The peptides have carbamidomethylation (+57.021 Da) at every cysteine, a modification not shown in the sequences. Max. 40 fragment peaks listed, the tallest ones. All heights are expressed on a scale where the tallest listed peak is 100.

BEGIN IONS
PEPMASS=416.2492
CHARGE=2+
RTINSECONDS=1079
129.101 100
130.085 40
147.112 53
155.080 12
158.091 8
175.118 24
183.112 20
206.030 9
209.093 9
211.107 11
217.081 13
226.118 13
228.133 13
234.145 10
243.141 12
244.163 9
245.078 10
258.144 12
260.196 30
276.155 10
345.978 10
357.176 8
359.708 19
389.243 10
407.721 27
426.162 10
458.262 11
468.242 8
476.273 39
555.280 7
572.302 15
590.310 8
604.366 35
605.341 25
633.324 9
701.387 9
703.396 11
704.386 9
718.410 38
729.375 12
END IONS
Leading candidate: KNISEIK [55%]; alternatively KLNESLK [30%]; alternatively LNKSELK [5%]
Another sequence also explains some of the peaks.
Observed mass: 830.484 Da
Assignments (first sequence): 129.10 is y1-H2O, 147.11 is y1, 130.09 is y1-NH3, 476.27 is y4, 260.20 is y2, 572.30 is b5, 226.12 is b2-NH3, 243.14 is b2, 703.40 is y6, 458.26 is y4-H2O, 389.24 is y3, 555.28 is b5-NH3

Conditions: Organism of origin: Homo sapiens. Digestion enzyme: trypsin. Acquisition: HCD on Orbitrap Eclipse.